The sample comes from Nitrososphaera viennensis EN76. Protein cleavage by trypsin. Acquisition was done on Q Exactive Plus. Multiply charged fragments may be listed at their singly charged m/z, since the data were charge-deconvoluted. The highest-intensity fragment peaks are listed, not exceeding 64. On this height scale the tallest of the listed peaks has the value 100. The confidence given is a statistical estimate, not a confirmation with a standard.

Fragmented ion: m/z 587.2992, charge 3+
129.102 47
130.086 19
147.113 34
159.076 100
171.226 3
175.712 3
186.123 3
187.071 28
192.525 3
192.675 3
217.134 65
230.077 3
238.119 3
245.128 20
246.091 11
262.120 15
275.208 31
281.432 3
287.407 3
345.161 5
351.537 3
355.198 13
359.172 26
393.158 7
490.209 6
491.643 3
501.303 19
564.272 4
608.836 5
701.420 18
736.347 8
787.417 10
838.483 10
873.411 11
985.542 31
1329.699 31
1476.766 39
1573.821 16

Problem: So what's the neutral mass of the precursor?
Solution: It comes to 1758.876 Da, via (m/z − 1.00728) × 3.

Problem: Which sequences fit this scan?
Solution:
1) DAPFNMVFHLSPEKK [confident, 99%]

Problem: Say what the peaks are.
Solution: [(147.113, "y1"), (275.208, "y2"), (501.303, "y4"), (701.420, "y6"), (838.483, "y7"), (985.542, "y8"), (1329.699, "y11"), (1476.766, "y12"), (1573.821, "y13"), (787.417, "y13 2+"), (187.071, "b2"), (129.102, "y1-H2O"), (130.086, "y1-NH3"), (159.076, "a2"), (217.134, "PF-CO internal"), (245.128, "PF internal"), (246.091, "NM internal"), (262.120, "FN internal"), (345.161, "NMV internal"), (355.198, "PEK internal"), (359.172, "PFN internal"), (393.158, "FNM internal"), (490.209, "PFNM internal"), (736.347, "PFNMVF internal")]

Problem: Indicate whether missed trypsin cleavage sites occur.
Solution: 1, located after K14.

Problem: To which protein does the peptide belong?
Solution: Putative UDP-glucose-hexose-1-phosphate uridylyltransferase (galT, A0A060HP03), residues 277 to 291.